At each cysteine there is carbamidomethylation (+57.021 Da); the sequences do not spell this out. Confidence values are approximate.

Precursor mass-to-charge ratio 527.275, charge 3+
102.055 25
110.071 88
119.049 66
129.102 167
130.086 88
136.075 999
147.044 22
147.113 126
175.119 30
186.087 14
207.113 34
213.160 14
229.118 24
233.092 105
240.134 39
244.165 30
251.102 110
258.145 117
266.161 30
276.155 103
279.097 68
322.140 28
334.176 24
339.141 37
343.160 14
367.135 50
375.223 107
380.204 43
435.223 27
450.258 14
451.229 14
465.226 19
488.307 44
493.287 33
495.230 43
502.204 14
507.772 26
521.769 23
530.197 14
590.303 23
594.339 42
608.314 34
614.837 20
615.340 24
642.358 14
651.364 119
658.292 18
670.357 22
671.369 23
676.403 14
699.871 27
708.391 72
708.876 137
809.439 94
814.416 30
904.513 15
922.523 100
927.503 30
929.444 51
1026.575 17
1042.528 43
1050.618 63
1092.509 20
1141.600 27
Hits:
- YDGGHKLTGYIVEK [confident]
Formula: C72H110N18O22
Calculated mass: 1578.8042 Da
Matched intensity: 78%
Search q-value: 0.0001
Protein: Titin (TTN, Q8WZ42)
Observed mass: 1578.803 Da
Residues whose order the peaks leave open: none
Ion assignments:
| m/z | ion |
|---|---|
| 136.075 | immonium Y |
| 129.102 | y1-H2O |
| 708.876 | y13++ |
| 147.113 | y1 |
| 651.364 | y5 |
| 258.145 | y2-H2O |
| 251.102 | a2 |
| 375.223 | y3 |
| 276.155 | y2 |
| 922.523 | y8 |
| 809.439 | y7 |
| 110.071 | immonium H |
| 130.086 | y1-NH3 |
| 708.391 | y6 |
| 279.097 | b2 |
| 1050.618 | y9 |
| 929.444 | b9 |
| 367.135 | internal-DGGH |
| 488.307 | y4 |
| 380.204 | internal-GGHK |
| 594.339 | y10++ |
| 266.161 | internal-HK |
| 322.140 | internal-TGY |
| 699.871 | y13-H2O++ |
| 435.223 | internal-LTGY |
| 102.055 | immonium E |
| 229.118 | internal-VE |
| 334.176 | internal-GYI |
| 1092.509 | b10 |
| 465.226 | b9++ |
| 658.292 | b6 |
| 904.513 | y8-H2O |
| 502.204 | a5 |
| 213.160 | internal-IV |
| 530.197 | b5 |
| 642.358 | y12-H2O++ |

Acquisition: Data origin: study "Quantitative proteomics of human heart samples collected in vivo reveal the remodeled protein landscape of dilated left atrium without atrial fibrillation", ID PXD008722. In terms of species, the sample is from Homo sapiens. Recorded for this sample: material: right atrium biopsy; clinical group: mitral valve regurgitation; fraction: 12. Proteolysis was carried out with trypsin. The measurements used Q Exactive as the mass spectrometer and HCD for fragmentation.